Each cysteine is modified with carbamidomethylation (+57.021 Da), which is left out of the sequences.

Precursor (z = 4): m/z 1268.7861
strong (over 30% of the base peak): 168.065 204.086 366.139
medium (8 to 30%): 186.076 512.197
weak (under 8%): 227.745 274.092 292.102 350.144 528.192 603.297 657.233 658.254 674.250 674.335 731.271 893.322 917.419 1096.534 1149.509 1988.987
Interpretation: AVISLLNETMNEAPEETK with an N-glycan of about 3082 Da, composition not settled, taking the precursor as the M+1 isotope peak [90%]
Observed mass: 5071.115 Da
Interpreted peaks: HexNAc-2H2O oxonium (168.065) | HexNAc-H2O oxonium (186.076) | HexNAc oxonium (204.086) | NeuAc-H2O oxonium (274.092) | NeuAc oxonium (292.102) | HexHexNAc oxonium (366.139) | HexHexNAcFuc oxonium (512.197) | Hex2HexNAc oxonium (528.192) | y5 (603.297) | HexHexNAcNeuAc oxonium (657.233) | y6 (674.335) | y8 (917.419) | Y1(2+) (1096.534) | y10 (1149.509) | Y0 (1988.987)

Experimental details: The peptides result from digestion with trypsin. For these spectra the fragmentation method was HCD.